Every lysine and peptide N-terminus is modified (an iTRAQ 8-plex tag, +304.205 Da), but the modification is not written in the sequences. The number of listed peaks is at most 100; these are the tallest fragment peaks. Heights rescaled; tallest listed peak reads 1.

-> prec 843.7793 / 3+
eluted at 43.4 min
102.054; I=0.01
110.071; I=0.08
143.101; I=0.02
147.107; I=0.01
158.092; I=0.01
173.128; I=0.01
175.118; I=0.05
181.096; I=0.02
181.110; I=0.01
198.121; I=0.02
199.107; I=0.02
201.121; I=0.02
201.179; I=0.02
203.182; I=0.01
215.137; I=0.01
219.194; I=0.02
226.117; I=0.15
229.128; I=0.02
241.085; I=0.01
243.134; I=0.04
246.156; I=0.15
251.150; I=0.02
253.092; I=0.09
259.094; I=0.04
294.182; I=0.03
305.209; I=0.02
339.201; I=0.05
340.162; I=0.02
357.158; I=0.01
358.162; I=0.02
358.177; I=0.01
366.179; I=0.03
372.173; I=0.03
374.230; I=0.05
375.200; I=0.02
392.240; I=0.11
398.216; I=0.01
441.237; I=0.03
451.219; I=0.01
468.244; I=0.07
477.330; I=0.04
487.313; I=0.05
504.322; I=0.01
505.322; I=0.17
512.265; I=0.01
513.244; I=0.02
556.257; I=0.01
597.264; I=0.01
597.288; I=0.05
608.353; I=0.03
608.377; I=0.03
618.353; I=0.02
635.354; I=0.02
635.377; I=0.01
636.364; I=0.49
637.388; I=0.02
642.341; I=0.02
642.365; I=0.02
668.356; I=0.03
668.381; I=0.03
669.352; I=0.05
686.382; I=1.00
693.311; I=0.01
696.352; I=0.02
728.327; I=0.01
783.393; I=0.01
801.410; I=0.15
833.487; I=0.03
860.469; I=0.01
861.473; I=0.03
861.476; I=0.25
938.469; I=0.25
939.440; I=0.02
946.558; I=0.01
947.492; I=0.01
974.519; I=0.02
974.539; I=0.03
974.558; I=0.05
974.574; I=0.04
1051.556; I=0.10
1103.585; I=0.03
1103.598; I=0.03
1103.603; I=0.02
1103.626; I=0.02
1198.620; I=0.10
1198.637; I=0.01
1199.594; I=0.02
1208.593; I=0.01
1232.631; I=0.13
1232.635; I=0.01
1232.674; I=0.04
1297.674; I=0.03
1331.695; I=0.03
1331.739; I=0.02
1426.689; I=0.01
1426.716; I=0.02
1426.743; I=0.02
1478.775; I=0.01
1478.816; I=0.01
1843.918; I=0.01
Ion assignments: 175.12 is y1 | 246.16 is y2 | 375.20 is y3 | 686.38 is y6 | 801.41 is y7 | 938.47 is y8 | 1051.56 is y9 | 1198.62 is y10 | 1297.67 is y11 | 1426.74 is y12 | 947.49 is y16^2 | 392.24 is b1 | 505.32 is b2 | 636.36 is b3 | 861.48 is b5 | 974.56 is b6 | 1103.60 is b7 | 1232.64 is b8 | 1331.74 is b9 | 1478.78 is b10 | 158.09 is y1-17 | 229.13 is y2-17 | 358.18 is y3-17 | 668.38 is y6-18 | 669.35 is y6-17 | 783.39 is y7-18 | 487.31 is b2-18 | 618.35 is b3-18 | 477.33 is a2 | 608.38 is a3 | 833.49 is a5 | 181.10 is PT-18 internal | 198.12 is PQ-28 internal | 199.11 is PT internal | 215.14 is TI internal | 226.12 is PQ internal | 243.13 is IE internal | 251.15 is LH internal | 253.09 is HD internal | 259.09 is EE internal | 339.20 is PQI internal | 357.16 is MPQ internal | 358.16 is EEV internal | 372.17 is IEE internal | 398.22 is FLH internal | 468.24 is PQIE internal | 513.24 is FLHD internal | 597.29 is PQIEE internal | 696.35 is PQIEEV internal | 102.05 is Imm-E | 110.07 is Imm-H
Sequence: SIMPQIEEVFLHDPTIEAR
Probability: 99%
Not ruled out: n/a
PTMs: only the fixed ones
Molecular formula: C106[13C]7H181N28[15N]O34S
Calculated mass: 2528.3252 Da
Matched intensity: 79%
Bonds covered: 15 of 18
Protein: NADH dehydrogenase (TEU_02010, A0A097QRV8)
Order not shown by the fragments: P4-Q5, P14-I16

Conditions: organism=Thermococcus eurythermalis. Conditions of this sample: strain: A501; material: cells; medium: Thermococcales rich medium; genome: CP008887-CP008888. The proteins underwent trypsin digestion. Spectrometer: TripleTOF 5600.